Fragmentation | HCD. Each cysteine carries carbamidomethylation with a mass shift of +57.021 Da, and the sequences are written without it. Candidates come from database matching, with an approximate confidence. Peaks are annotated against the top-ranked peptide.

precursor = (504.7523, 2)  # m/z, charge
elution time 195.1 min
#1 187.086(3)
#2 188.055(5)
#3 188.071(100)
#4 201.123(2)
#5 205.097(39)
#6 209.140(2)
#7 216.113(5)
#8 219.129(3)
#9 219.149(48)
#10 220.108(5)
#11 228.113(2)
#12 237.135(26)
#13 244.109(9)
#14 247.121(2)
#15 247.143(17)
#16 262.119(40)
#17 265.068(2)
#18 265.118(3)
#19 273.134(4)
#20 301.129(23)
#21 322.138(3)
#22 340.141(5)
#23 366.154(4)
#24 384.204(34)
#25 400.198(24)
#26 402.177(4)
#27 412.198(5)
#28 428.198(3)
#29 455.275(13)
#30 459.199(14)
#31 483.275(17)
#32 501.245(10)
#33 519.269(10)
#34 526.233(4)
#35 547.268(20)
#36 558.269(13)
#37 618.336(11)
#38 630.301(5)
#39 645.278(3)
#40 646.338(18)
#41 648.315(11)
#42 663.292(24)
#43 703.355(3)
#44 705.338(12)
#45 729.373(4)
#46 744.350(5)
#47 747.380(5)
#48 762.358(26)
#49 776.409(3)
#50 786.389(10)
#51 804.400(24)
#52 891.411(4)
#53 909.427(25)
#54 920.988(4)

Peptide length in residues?
A total of 8 residues.

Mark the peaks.
* 205.097 = y1 +W
* 262.119 = y2 +G
* 526.233 = y4 +YT
* 663.292 = y5 +H
* 762.358 = y6 +V
* 909.427 = y7 +F
* 247.143 = b2 +VF
* 483.275 = b4 +VH
* 646.338 = b5 +Y
* 747.380 = b6 +T
* 804.400 = b7 +G
* 187.086 = y1-H2O
* 244.109 = y2-H2O
* 645.278 = y5-H2O
* 744.350 = y6-H2O
* 891.411 = y7-H2O
* 729.373 = b6-H2O
* 786.389 = b7-H2O
* 219.149 = a2
* 455.275 = a4
* 618.336 = a5
* 776.409 = a7
* 209.140 = internal VH-CO
* 237.135 = internal VH
* 265.118 = internal YT
* 273.134 = internal HY-CO
* 301.129 = internal HY
* 322.138 = internal YTG
* 384.204 = internal FVH
* 400.198 = internal VHY
* 402.177 = internal HYT
* 459.199 = internal HYTG
* 501.245 = internal VHYT
* 547.268 = internal FVHY

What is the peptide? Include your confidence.
VFVHYTGW - 99%